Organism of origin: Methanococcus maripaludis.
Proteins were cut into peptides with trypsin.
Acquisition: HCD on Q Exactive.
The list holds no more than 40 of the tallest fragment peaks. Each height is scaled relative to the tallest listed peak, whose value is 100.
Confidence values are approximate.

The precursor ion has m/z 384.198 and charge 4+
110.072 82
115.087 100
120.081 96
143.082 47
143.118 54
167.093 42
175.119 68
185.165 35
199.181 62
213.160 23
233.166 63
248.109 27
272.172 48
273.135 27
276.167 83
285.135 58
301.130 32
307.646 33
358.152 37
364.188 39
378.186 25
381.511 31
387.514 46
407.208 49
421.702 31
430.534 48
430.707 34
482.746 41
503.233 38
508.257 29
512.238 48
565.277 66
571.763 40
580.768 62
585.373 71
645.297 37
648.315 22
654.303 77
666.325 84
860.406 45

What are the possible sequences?
1. IIFHYH(cam)TGTMTR	very likely, 90%

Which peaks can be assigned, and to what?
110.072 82 imm(H)
115.087 100 unassigned
120.081 96 imm(F)
143.082 47 unassigned
143.118 54 unassigned
167.093 42 unassigned
175.119 68 y1
185.165 35 unassigned
199.181 62 a2
213.160 23 unassigned
233.166 63 unassigned
248.109 27 unassigned
272.172 48 unassigned
273.135 27 internal HY-CO
276.167 83 y2
285.135 58 internal FH
301.130 32 internal HY
307.646 33 unassigned
358.152 37 internal YH(cam)
364.188 39 unassigned
378.186 25 unassigned
381.511 31 unassigned
387.514 46 y9^3
407.208 49 y3
421.702 31 y7-H2O^2
430.534 48 unassigned
430.707 34 y7^2
482.746 41 unassigned
503.233 38 y8-H2O^2
508.257 29 y4
512.238 48 y8^2
565.277 66 y5
571.763 40 y9-H2O^2
580.768 62 y9^2
585.373 71 unassigned
645.297 37 y10-H2O^2
648.315 22 y6-H2O
654.303 77 y10^2
666.325 84 y6
860.406 45 y7

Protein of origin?
F420-dependent formate dehydrogenase 1 subunit alpha (fdhA1, Q6LXQ1), residues 569 to 580.